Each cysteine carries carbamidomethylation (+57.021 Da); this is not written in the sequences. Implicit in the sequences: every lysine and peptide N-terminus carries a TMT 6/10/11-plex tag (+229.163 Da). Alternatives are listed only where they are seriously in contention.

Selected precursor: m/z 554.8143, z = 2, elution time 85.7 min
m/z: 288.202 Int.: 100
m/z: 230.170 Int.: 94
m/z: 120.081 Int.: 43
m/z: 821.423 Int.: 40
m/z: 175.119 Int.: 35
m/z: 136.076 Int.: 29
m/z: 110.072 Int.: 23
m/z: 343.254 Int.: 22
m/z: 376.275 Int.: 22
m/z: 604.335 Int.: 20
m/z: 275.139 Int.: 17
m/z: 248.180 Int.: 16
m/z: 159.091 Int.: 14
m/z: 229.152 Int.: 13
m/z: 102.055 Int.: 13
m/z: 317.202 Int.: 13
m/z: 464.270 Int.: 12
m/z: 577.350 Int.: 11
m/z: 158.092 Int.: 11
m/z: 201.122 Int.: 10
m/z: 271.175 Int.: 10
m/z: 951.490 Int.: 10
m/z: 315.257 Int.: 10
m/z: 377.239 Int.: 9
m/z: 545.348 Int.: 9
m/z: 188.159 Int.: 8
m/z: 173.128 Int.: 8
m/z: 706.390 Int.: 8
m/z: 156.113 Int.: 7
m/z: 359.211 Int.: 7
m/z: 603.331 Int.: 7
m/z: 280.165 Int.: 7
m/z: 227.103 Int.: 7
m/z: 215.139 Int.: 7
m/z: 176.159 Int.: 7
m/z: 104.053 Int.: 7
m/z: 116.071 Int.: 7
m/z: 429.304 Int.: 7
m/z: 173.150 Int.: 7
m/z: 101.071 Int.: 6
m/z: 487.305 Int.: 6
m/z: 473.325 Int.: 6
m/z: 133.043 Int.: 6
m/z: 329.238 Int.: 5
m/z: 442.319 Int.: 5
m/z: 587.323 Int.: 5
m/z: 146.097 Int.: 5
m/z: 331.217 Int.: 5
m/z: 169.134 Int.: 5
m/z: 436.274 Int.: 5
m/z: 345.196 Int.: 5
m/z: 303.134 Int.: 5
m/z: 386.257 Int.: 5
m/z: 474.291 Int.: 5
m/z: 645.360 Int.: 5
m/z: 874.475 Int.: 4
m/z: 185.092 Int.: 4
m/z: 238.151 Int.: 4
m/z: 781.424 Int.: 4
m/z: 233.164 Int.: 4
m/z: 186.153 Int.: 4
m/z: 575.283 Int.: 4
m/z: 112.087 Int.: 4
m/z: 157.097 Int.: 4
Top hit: SFLEDLR (very high, 98%)
Mods: only the fixed ones | Elemental formula: C47[13C]4H82N11[15N]O15 | Precursor error: +1.2 ppm | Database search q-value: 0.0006 | Precursor neutral mass: 1107.614 Da | Peptide ends: one end was not made by the enzyme
Peak identities: E immonium 102.055; R-NH3 immonium 112.087; F immonium 120.081; y1-NH3 158.092; y1 175.119; whole tag 230.170; y2-NH3 271.175; y2 288.202; b1 317.202; a2 436.274; b2 464.270; b3 577.350; y5 645.360; b4 706.390; b5 821.423

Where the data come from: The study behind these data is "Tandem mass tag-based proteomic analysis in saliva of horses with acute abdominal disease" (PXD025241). The sample was taken from Equus caballus. The study asks how the salivary proteome of horses changes with acute abdominal disease, to find possible biomarkers. Saliva from diseased horses and healthy horses was labelled with TMT 6-plex and run in multiplexed sets, each containing a pooled internal standard. The sample: material: saliva; mixed conditions: acute abdominal disease and healthy horses with pooled internal standard. Digested with trypsin. Note that the instrument was Q Exactive Plus.